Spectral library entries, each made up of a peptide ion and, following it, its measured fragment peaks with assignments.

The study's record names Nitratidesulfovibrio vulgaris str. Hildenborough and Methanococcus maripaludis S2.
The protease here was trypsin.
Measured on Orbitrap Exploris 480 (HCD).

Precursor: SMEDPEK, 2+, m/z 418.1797
104.053 : 0.10 = imm(M)
115.087 : 0.15
129.102 : 1.00 = y1-H2O
130.087 : 0.19 = y1-NH3
136.076 : 0.13
143.082 : 0.61
147.113 : 0.33 = y1
157.110 : 0.14
175.120 : 0.25
191.085 : 0.48 = a2
197.165 : 0.09
199.181 : 0.10
218.151 : 0.09
219.080 : 0.12 = b2
245.126 : 0.21
246.124 : 0.12
261.156 : 0.28
359.208 : 0.10
372.188 : 0.19
373.208 : 0.71 = y3
383.206 : 0.10
389.214 : 0.13
400.238 : 0.28
401.228 : 0.31
409.210 : 0.12
421.185 : 0.10
488.236 : 0.09 = y4
490.264 : 0.24
491.267 : 0.26
534.269 : 0.11
535.273 : 0.21
558.335 : 0.17
559.331 : 0.23
560.332 : 0.26
591.310 : 0.11
592.315 : 0.14
599.265 : 0.14 = y5-H2O
617.275 : 0.48 = y5
748.320 : 0.10 = y6
860.407 : 0.10
Probability correct: 0.99

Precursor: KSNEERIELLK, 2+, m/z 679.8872
101.107 : 0.09 = a1
110.071 : 0.10
129.102 : 1.00 = y1-H2O
130.086 : 0.28 = y1-NH3
147.113 : 0.68 = y1
175.119 : 0.27
260.198 : 0.28 = y2
261.090 : 0.12
289.132 : 0.10
373.281 : 0.22 = y3
374.177 : 0.15
419.245 : 0.19
493.748 : 0.33 = b8 2+
536.292 : 0.24
541.775 : 0.09 = b9-NH3 2+
550.292 : 0.75 = b9 2+
592.840 : 0.30
593.326 : 0.14
597.819 : 0.09
598.316 : 0.10 = b10-NH3 2+
606.834 : 0.75 = b10 2+
615.304 : 0.13
615.839 : 0.65 = y10 2+
657.341 : 0.26
657.834 : 0.14
662.341 : 0.20
670.342 : 0.11
670.885 : 0.64 = precursor-H2O 2+
671.377 : 0.88 = precursor-NH3 2+
857.454 : 0.09 = b7
900.554 : 0.15 = y7
986.495 : 0.37 = b8
1082.537 : 0.09
1084.553 : 0.09
1099.574 : 0.50 = b9
1143.649 : 0.21 = y9
1184.668 : 0.18 = a10
1185.630 : 0.09
1212.662 : 0.65 = b10
1230.669 : 0.64 = y10
Probability correct: 0.99

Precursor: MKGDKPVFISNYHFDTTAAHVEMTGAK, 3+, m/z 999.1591
110.072 : 0.21 = imm(H)
111.059 : 0.10
111.096 : 0.11
129.103 : 0.75 = y1-H2O
260.144 : 0.17 = b2
275.172 : 0.10 = y3
376.221 : 0.14 = y4
432.193 : 0.35 = b4
507.261 : 0.14 = y5
560.288 : 0.46 = b5
636.304 : 0.17 = y6
735.371 : 0.12 = y7
745.889 : 0.11
759.388 : 0.15 = b13 2+
759.886 : 0.20 = b13 2+ M+1
808.383 : 0.11 = y15 2+
808.884 : 0.15 = y15 2+ M+1
830.743 : 0.11
833.422 : 0.16
872.432 : 0.17 = y8
890.429 : 0.12 = b15 2+
890.931 : 0.18 = b15 2+ M+1
913.113 : 0.14
943.469 : 0.14 = y9
955.814 : 0.13
990.951 : 0.17
993.492 : 0.28
1014.508 : 0.12 = y10
1063.024 : 0.13
1121.033 : 0.16
1210.089 : 0.11
1216.605 : 0.12 = y12
1217.622 : 0.14
1218.599 : 0.34 = y22 2+
1219.095 : 1.00
1283.146 : 0.17
1331.631 : 0.18 = y13
1369.171 : 0.29
1478.698 : 0.15 = y14
1479.702 : 0.17 = y14 M+1
Probability correct: 0.99